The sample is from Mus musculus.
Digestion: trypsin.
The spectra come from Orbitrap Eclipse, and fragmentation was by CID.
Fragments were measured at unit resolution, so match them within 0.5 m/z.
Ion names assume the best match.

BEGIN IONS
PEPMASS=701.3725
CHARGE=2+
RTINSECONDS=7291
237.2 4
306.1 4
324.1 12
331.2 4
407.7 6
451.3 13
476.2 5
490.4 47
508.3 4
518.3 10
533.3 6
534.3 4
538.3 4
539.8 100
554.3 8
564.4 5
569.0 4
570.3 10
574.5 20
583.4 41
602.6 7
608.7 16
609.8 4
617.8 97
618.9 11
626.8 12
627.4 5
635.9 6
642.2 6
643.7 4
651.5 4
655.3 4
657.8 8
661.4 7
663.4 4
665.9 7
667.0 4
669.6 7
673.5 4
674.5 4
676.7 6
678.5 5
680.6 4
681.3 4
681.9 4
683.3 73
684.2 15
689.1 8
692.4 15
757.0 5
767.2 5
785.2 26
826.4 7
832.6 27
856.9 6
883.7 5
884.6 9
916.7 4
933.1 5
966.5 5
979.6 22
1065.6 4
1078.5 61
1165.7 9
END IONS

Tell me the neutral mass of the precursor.
1400.730 Da, found by subtracting 1.00728 from the m/z and multiplying the difference by 2.

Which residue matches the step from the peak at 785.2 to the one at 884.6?
Gap 99.4: valine (V), residue mass 99.1.

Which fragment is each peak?
237.2 y2, 324.1 y3, 570.3 y5, 785.2 y7, 884.6 y8, 518.3 b2, 832.6 b5, 979.6 b6, 1078.5 b7, 1165.7 b8, 306.1 y3-H2O, 681.3 y6-NH3, 966.5 y9-NH3, 490.4 a2, 692.4 p-H2O²⁺

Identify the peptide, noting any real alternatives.
1. [TMTpro]-NVVSQFVSSM (99%)

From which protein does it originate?
Cytochrome b-c1 complex subunit Rieske, mitochondrial (Uqcrfs1, Q9CR68), residues 131 to 140.

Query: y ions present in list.
y2, y3, y5, y7 and y8.